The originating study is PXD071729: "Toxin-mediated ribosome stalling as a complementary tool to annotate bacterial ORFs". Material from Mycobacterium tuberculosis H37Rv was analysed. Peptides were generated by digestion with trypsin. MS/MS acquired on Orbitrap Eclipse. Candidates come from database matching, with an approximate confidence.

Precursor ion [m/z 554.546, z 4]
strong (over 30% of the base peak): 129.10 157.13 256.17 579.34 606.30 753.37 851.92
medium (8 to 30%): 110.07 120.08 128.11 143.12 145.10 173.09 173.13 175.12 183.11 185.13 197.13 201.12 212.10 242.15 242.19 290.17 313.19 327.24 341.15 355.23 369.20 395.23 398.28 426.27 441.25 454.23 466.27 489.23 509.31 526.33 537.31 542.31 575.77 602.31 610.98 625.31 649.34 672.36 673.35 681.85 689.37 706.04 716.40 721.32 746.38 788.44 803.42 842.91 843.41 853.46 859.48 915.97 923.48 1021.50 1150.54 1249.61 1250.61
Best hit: VTALKPNELVEW[Dioxidation]SHPLGHR [0.90]
Mods: dioxidation on W12
Formula: C99H155N29O29
Calculated mass: 2214.1545 Da
Explained intensity: 53%
Cleavages seen: 14 of 18
Residues the ladder does not order: A3-L4, P6-N7, P15-L16, G17-H18
Assignments:
ion	m/z
y14^2	851.92
y5	579.34
internal AL-CO	157.13
a2	173.13
internal AL	185.13
y9	1150.54
y15^3	610.98
y10^2	625.31
y18^3	706.04
y1	175.12
y7	803.42
y17^3	672.36
internal PNE	341.15
b2	201.12
y9^2	575.77
y12^2	746.38
internal PNEL	454.23
internal LK	242.19
y6	716.40
y14-NH3^2	843.41
y3	369.20
y8	1021.50
internal TA	173.09
immonium H	110.07
y10 iso1	1250.61
y14-H2O^2	842.91
internal PN	212.10
internal TA-CO	145.10
y10	1249.61
y15^2	915.97
y11^2	681.85
b2-H2O	183.11
y5^2	290.17